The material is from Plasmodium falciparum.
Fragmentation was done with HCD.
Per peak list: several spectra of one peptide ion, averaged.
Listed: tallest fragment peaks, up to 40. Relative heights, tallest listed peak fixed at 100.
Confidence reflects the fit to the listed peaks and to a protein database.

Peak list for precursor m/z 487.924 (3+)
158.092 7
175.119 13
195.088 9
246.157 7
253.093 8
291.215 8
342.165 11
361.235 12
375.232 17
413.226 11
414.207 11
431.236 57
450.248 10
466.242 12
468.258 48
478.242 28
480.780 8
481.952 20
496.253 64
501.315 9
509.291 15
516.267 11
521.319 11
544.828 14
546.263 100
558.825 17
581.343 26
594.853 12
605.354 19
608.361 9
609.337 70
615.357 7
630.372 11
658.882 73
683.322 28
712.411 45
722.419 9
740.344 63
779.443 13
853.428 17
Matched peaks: 158.092 is y1-NH3 | 175.119 is y1 | 195.088 is int GH | 246.157 is b1 | 253.093 is int HD | 342.165 is y5 2+ | 413.226 is y3-H2O | 414.207 is y3-NH3 | 431.236 is y3 | 468.258 is a3 | 478.242 is b3-H2O | 496.253 is b3 | 516.267 is b8 2+ | 546.263 is y4 | 581.343 is a4 | 609.337 is b4 | 683.322 is y5 | 722.419 is b5 | 740.344 is y6 | 779.443 is b6 | 853.428 is y7
Best candidate: (itraq4)-TSYLLGHDQQR - 99%
Modifications: an iTRAQ 4-plex tag on the N-terminus
Molecular formula: C60[13C]3H100N19[15N]O20
Theoretical neutral mass: 1460.7494 Da
Backbone bonds with an ion: 8 of 10